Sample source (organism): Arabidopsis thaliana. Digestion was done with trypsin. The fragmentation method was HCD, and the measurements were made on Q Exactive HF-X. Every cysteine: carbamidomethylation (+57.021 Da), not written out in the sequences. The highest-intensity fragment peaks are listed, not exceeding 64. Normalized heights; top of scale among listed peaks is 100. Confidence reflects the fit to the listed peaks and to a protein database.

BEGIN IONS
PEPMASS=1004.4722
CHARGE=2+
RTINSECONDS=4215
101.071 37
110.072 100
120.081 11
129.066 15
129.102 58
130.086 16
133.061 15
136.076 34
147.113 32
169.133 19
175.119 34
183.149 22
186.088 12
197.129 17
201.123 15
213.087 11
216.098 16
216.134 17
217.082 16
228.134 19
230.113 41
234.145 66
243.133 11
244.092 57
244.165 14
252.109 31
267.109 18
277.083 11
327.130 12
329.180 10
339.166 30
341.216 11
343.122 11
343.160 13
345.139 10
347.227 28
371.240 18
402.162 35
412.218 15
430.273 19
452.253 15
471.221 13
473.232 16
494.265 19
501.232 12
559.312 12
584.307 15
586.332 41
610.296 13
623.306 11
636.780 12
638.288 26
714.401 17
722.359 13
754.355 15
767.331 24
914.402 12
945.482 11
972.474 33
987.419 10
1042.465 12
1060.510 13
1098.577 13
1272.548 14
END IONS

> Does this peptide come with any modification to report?
Yes, record oxidation on M14.

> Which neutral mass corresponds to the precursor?
Result 2006.930 Da; calc: (m/z − 1.00728) × 2.

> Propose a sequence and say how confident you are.
SEQGVHEFQTEIEM[Oxidation]LSK (prob. 99%)

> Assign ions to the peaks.
immonium Q = 101.071, immonium H = 110.072, immonium F = 120.081, y1-18 = 129.102, y1-17 = 130.086, y1 = 147.113, y2-18 = 216.134, b2 = 217.082, y2 = 234.145, b3-18 = 327.130, b3 = 345.139, y3 = 347.227, b4 = 402.162, a5 = 473.232, y4 = 494.265, b5 = 501.232, y5-64 = 559.312, a6 = 610.296, y5 = 623.306, b11^2 = 636.780, b6 = 638.288, y12-64^2 = 722.359, y12^2 = 754.355, b7 = 767.331, b8 = 914.402, prec-64^2 = 972.474, b9 = 1042.465, b11 = 1272.548

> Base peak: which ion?
mz=110.072; ion=immonium H; description=the immonium ion of histidine

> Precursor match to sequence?
Error +2.2 ppm vs. calculated m/z 1004.4700.